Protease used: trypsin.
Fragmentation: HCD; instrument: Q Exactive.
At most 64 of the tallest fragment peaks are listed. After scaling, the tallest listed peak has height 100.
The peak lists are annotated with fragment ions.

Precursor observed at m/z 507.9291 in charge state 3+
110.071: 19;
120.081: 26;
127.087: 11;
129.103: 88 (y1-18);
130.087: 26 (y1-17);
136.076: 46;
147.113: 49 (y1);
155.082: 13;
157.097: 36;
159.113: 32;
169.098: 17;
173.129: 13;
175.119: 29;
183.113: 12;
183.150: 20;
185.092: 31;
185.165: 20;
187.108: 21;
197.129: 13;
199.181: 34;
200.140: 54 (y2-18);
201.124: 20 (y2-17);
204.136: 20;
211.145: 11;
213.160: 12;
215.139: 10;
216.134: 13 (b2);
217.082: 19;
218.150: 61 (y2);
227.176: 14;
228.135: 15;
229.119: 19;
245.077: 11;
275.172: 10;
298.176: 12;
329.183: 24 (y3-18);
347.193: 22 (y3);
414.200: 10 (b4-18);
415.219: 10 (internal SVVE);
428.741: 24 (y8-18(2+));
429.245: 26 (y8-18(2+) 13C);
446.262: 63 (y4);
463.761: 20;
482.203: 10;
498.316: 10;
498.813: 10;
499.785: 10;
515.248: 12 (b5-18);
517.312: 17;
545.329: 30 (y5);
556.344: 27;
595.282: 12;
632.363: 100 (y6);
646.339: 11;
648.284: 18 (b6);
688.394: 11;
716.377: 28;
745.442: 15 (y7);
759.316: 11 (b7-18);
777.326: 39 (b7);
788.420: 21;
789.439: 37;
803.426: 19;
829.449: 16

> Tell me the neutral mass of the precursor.
Neutral mass: 1520.765 Da; formula: (m/z − 1.00728) × 3.

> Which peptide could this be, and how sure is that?
SKDTTDELSVVEAK
ID confidence: 0.99

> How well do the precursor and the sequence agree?
Using the theoretical m/z of 507.9263, one obtains an error of +5.6 ppm.

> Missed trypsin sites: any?
Cleavage was missed after K2, for a total of 1.